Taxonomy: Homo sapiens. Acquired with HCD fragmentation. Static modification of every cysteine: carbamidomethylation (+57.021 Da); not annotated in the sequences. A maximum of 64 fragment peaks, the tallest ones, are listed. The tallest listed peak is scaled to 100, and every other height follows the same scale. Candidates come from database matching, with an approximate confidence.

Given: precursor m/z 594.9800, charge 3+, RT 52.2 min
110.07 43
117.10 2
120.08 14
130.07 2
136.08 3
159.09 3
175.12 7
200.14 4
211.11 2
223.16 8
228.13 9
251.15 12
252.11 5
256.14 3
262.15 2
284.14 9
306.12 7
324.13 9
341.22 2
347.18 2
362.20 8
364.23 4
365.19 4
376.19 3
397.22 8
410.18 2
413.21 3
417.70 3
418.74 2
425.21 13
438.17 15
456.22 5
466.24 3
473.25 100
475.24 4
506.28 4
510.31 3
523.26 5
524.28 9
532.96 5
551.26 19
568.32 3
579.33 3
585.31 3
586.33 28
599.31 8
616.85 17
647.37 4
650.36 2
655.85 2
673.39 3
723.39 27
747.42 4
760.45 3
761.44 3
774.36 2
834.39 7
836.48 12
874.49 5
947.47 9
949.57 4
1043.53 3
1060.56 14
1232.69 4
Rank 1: GEHNIPWLLHLPGSGR
Confidence: highly likely
PTMs: none; Chemical formula: C81H123N25O21; Monoisotopic mass: 1781.9325 Da; Precursor error: -8.0 ppm; Precursor neutral mass: 1781.918 Da
Annotation: 473.25 y5, 110.07 imm H, 586.33 y6, 723.39 y7, 551.26 b5, 616.85 y11++, 438.17 b4, 1060.56 b9, 836.48 y8, 251.15 internal LH, 324.13 b3, 947.47 b8, 228.13 internal NI, 284.14 internal PW, 599.31 b10++, 397.22 internal IPW, 223.16 internal LH-CO, 362.20 y7++, 306.12 b3-H2O, 834.39 b7, 175.12 y1, 523.26 a5, 532.96 y14+++, 252.11 internal HN, 456.22 y5-NH3, 364.23 internal LLH, 1232.69 y11, 200.14 internal NI-CO, 365.19 internal HNI, 568.32 y10++, 256.14 internal PW-CO, 760.45 internal PWLLHL, 376.19 y4, 417.70 b7++, 673.39 y12++, 510.31 internal IPWL, 159.09 imm W, 1043.53 b9-NH3, 410.18 a4, 655.85 b11++, 418.74 y8++